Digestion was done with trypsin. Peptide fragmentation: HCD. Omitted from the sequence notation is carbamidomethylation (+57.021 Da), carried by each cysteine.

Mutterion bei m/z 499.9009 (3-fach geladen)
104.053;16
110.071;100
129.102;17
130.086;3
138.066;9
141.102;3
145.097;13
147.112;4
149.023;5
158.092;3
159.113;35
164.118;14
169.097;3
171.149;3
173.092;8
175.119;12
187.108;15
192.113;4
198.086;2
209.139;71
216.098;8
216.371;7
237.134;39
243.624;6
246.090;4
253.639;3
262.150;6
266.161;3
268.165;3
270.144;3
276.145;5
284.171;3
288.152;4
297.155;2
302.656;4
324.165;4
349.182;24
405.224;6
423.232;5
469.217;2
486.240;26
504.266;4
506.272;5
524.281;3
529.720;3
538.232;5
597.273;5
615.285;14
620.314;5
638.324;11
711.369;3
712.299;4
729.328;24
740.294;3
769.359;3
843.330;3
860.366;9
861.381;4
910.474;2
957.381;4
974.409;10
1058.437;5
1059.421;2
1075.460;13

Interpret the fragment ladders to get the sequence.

With m/z 499.9009 and charge 3+, the precursor has a neutral mass of 1496.681 Da.

y ions, from the C-terminus, starting at water plus a proton (19.018):
y1 175.119: +156.101 = R
y2 262.150: +87.031 = S
y3 349.182: +87.032 = S
y4 486.240: +137.058 = H
y5 615.285: +129.045 = E
y6 729.328: +114.043 = N
y7 860.366: +131.038 = M
y8 974.409: +114.043 = N
y9 1075.460: +101.051 = T
Gap from the last y ion to MH+: 422.23 = a gap of unknown composition

b series, N-terminal residue first, counted from a proton (1.007):
b2 237.134: +236.127 = a gap that fits H + V (order open)
b3 324.165: +87.031 = S
b4 423.232: +99.067 = V
b5 524.281: +101.049 = T
b6 638.324: +114.043 = N
b7 769.359: +131.035 = M

Putting the steps together: {236.127}SVTNMNEHSSR. This is not a full sequence.

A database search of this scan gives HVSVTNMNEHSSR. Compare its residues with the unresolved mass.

The gap of 236.127 is HV, calculated 236.127.
Calculated mass 1496.679 Da; observed 1496.681 Da.

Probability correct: 0.99
Peak assignments:
- y1, 175.119
- y2, 262.150
- y3, 349.182
- y4, 486.240
- y4^2+, 243.624
- y5, 615.285
- y6, 729.328
- y7, 860.366
- y8, 974.409
- y9, 1075.460
- y9^2+, 538.232
- b2, 237.134
- b3, 324.165
- b4, 423.232
- b5, 524.281
- b6, 638.324
- b7, 769.359
- y1-NH3, 158.092
- y4-NH3, 469.217
- y5-H2O, 597.273
- y6-NH3, 712.299
- y8-NH3, 957.381
- y9-NH3, 1058.437
- y9-NH3^2+, 529.720
- b4-H2O, 405.224
- b5-H2O, 506.272
- b5-H2O^2+, 253.639
- b6-H2O, 620.314
- a2, 209.139
- internal VS-CO, 159.113
- internal VS-H2O, 169.097
- internal VS, 187.108
- internal TN-H2O, 198.086
- internal TN, 216.098
- internal NM, 246.090
- internal SVT-H2O, 270.144
- internal SVT, 288.152
- imm(M), 104.053
- imm(H), 110.071